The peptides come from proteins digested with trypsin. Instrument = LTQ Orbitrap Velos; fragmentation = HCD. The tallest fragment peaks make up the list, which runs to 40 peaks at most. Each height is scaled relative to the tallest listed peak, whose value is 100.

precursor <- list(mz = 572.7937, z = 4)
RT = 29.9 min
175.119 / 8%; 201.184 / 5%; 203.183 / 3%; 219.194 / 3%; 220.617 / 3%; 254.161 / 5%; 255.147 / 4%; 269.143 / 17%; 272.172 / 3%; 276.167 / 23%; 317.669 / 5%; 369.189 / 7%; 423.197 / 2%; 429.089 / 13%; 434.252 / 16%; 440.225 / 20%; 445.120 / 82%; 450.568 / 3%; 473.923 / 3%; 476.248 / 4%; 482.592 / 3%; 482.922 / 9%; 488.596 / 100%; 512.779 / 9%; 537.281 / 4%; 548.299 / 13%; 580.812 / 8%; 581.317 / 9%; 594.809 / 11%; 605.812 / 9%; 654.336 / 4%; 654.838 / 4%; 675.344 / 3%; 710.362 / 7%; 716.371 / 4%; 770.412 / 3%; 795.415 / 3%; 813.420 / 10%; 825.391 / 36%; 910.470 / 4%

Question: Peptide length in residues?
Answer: The peptide has 17 residues.

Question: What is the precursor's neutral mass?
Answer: The m/z less the proton mass (1.00728), all multiplied by 4, is 2287.146 Da.

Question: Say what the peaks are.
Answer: {"y1+ +R": 175.12, "y2+ +T": 276.17, "y4+ +AE": 476.25, "y9++": 512.78, "y10++ +A": 548.30, "y11++ +D": 605.81, "y13+++ +PR": 488.60, "b1+ +(itraq8)-E": 434.25, "b2+ +F": 581.32, "b3+ +E": 710.36, "b4+ +D": 825.39, "y6-NH3+": 716.37, "y7-NH3+": 813.42, "y8-NH3+": 910.47, "y12-NH3++": 675.34, "internal PR": 254.16, "internal DPR": 369.19, "internal PRDA": 440.23, "internal PRDAP": 537.28}

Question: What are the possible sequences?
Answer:
1. (itraq8)-EFEDPRDAPPPTRAETR (prob. 99%)

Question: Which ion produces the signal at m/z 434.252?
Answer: At m/z 434.252 the ion is b1+, which denotes the first residue (E), charge 1+.